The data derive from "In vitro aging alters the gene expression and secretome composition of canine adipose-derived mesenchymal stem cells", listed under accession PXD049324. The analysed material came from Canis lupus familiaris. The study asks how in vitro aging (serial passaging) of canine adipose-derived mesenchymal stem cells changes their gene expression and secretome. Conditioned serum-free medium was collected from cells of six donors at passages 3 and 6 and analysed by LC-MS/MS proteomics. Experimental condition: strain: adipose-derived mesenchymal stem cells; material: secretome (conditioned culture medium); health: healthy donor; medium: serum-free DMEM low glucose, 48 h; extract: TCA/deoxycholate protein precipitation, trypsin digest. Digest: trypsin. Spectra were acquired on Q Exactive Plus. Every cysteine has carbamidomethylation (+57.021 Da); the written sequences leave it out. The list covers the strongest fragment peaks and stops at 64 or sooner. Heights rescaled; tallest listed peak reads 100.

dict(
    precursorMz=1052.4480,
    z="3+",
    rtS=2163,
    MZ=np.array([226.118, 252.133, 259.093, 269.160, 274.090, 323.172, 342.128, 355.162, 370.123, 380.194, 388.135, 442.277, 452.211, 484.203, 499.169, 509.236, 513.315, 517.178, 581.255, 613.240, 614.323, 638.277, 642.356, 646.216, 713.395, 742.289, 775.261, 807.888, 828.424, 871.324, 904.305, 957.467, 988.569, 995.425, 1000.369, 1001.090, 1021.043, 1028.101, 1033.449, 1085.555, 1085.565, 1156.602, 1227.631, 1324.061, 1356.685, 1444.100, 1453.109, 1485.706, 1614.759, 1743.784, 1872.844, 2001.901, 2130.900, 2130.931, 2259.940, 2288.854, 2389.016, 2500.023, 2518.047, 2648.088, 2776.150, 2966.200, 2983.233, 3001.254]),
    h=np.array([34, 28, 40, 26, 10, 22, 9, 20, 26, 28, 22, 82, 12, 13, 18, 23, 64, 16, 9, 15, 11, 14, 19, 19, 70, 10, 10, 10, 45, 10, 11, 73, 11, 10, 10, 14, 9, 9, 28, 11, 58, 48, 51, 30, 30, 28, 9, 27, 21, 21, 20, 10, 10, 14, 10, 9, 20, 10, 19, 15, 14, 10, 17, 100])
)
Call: GPPQEEEEEEEEEEEEAAKEDAEAPGIR
Confidence in the match: 99%
Modifications: none
Monoisotopic mass: 3154.3222 Da
Share of listed intensity explained: 79%
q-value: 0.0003
Observed mass: 3154.322 Da
Residues the ladder does not order: G1-P2, P25-R28
Annotated peaks: 226.12 is int(PQ) | 252.13 is b3 | 259.09 is int(EE) | 323.17 is int(PPQ) | 355.16 is int(PQE) | 370.12 is int(EEE-H2O) | 380.19 is b4 | 388.14 is int(EEE) | 442.28 is y4 | 452.21 is int(PPQE) | 484.20 is int(PQEE) | 509.24 is b5 | 513.32 is y5 | 517.18 is int(EEEE) | 581.26 is int(PPQEE) | 614.32 is y12++ | 638.28 is b6 | 642.36 is y6 | 713.40 is y7 | 742.29 is int(PQEEEE) | 807.89 is y15++ | 828.42 is y8 | 957.47 is y9 | 1001.09 is y26+++ | 1085.56 is y10 | 1156.60 is y11 | 1227.63 is y12 | 1324.06 is y23++ | 1356.69 is y13 | 1444.10 is y25-NH3++ | 1485.71 is y14 | 1614.76 is y15 | 1743.78 is y16 | 1872.84 is y17 | 2001.90 is y18 | 2130.93 is y19 | 2259.94 is y20 | 2389.02 is y21 | 2500.02 is y22-H2O | 2518.05 is y22 | 2776.15 is y24 | 2983.23 is y26-H2O | 3001.25 is y26